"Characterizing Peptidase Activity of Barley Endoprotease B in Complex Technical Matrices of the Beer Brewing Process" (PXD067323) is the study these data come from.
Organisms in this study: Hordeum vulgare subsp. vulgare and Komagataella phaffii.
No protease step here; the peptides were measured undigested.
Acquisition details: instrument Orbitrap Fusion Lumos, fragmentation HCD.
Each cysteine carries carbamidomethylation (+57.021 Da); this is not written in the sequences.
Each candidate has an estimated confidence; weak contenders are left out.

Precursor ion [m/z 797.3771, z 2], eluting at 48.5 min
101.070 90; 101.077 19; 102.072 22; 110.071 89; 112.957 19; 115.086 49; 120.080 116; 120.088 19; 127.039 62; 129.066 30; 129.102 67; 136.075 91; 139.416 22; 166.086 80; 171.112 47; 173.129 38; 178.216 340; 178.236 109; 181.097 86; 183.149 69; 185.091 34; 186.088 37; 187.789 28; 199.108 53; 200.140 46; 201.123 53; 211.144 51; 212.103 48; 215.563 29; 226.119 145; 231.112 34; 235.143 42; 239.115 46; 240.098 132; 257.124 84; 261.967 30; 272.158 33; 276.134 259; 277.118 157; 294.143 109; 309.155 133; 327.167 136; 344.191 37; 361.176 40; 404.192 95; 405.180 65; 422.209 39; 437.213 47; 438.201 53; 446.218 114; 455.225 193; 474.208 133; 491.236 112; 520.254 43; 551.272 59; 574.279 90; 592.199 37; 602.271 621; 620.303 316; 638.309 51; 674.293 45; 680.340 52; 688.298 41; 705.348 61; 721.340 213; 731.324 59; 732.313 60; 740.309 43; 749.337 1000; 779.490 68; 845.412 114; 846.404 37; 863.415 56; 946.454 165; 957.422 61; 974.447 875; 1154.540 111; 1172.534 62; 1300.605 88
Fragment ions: y1 +F at 166.086 | y2 +Q at 294.143 | y3 +Q at 422.209 | y5 +PT at 620.303 | y7 +PQ at 845.412 | b4 at 474.208 | b5 +Q at 602.271 | b6 +F at 749.337 | b8 +PQ at 974.447 | b10 +PT at 1172.534 | b11 +Q at 1300.605 | y2-H2O at 276.134 | y2-NH3 at 277.118 | y3-H2O at 404.192 | y3-NH3 at 405.180 | b6-H2O at 731.324 | b6-NH3 at 732.313 | b8-NH3 at 957.422 | b10-H2O at 1154.540 | a2 at 181.097 | a3 at 309.155 | a4 at 446.218 | a6 at 721.340 | a8 at 946.454 | internal-PT-CO at 171.112 | internal-PT at 199.108 | internal-PQ at 226.119 | internal-QQ at 257.124 | internal-QPT at 327.167 | internal-QPTQ at 455.225 | internal-PQHQ at 491.236 | internal-PQPTQQ at 680.340 | Q immonium at 101.070 | H immonium at 110.071 | F immonium at 120.080
First choice: (-17.03)-QPQHQFPQPTQQF
Match probability: 99%
Modifications: cyclisation to pyroglutamate on the N-terminus; Share of listed intensity explained: 72%; Bond coverage: 7 of 12; Order not fixed by the main ion series: Q1-H4, P7-Q8, P9-T10